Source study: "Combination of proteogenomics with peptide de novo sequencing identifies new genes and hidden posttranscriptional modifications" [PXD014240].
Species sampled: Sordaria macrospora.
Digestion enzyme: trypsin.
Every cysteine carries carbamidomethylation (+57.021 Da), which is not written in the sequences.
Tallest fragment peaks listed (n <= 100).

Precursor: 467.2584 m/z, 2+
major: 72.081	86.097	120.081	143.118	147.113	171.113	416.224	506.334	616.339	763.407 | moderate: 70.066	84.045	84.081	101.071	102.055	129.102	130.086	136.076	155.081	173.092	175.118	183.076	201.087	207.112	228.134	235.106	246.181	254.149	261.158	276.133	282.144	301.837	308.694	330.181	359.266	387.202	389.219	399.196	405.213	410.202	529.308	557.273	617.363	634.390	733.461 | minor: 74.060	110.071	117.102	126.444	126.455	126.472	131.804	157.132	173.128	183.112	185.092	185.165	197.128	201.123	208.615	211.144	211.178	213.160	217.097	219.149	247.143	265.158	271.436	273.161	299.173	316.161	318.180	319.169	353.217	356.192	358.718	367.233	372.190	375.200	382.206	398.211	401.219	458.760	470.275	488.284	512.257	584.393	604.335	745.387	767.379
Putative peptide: AVFSLPSGR (0.90)
Theoretical neutral mass: 932.5080 Da
Precursor error: -6.1 ppm
Matched intensity: 58%
Backbone bonds with an ion: 6 of 8
Protein's organism: Sordaria macrospora
Neutral mass: 932.502 Da
Residues the ladder does not order: A1-V2, S7-G8
Peaks accounted for: y4 416.224, immonium V 72.081, a2 143.118, y7 763.407, immonium F 120.081, y6 616.339, immonium L/I 86.097, b2 171.113, y5 529.308, immonium P 70.066, b4-H2O 387.202, int(FS) 235.106, y1 175.118, y4-NH3 399.196, int(FS-CO) 207.112, b4 405.213, int(FS-H2O) 217.097, b3 318.180, y5++ 265.158, y4++ 208.615, y3 319.169, y7++ 382.206, int(VF-CO) 219.149, int(PS) 185.092, y4-H2O 398.211, int(SL-H2O) 183.112, int(SL) 201.123, int(VF) 247.143, int(SL-CO) 173.128, int(LP) 211.144
Likely interfering peptide: EAVQFLVK (2+, m/z 467.27): y1 147.113, b2 201.087, y2 246.181, y3 359.266, y4 506.334, y5 634.390, y6 733.461